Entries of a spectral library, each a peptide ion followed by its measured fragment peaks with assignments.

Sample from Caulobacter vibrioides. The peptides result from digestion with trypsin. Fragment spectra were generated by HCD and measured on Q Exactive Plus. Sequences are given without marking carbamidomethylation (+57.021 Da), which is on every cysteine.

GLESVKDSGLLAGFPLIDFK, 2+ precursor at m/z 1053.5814
171.113 ... 21.11 b2
211.144 ... 13.61 int. PL
294.181 ... 73.63 y2
369.178 ... 28.15 b4-H2O
409.208 ... 43.82 y3
439.255 ... 45.92 int. PLID
440.250 ... 11.86
458.265 ... 13.93
614.339 ... 11.96 b6
635.386 ... 11.15 y5
729.379 ... 14.49 b7
732.429 ... 100.00 y6
816.404 ... 11.38 b8
936.516 ... 21.48 y8
1007.559 ... 18.71 y9
1120.634 ... 16.14 y10
1374.717 ... 14.33 b14
1377.817 ... 13.48
1492.806 ... 17.15 y14
1493.790 ... 16.60
1620.882 ... 18.88 y15
1621.917 ... 18.15
Match confidence: 99%

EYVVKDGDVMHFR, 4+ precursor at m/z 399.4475
110.071 ... 15.25 Imm-H
120.081 ... 26.42 Imm-F
129.054 ... 8.21
129.102 ... 100.00
136.076 ... 85.16 Imm-Y
171.149 ... 29.15
175.119 ... 29.57 y1
202.086 ... 13.77
219.148 ... 6.98
230.126 ... 9.81 y3++
235.144 ... 9.42
247.108 ... 68.95
265.118 ... 7.86 a2
288.082 ... 23.88 int. DGD
295.646 ... 9.36 y4++
322.188 ... 29.96 y2
345.182 ... 8.85 y5++
431.203 ... 8.95 y7++
459.246 ... 65.87 y3
488.719 ... 22.56 y8++
552.317 ... 27.66
552.764 ... 28.59 y9++
590.287 ... 36.38 y4
689.357 ... 10.42 y5
976.428 ... 10.83 y8
Match confidence: 99%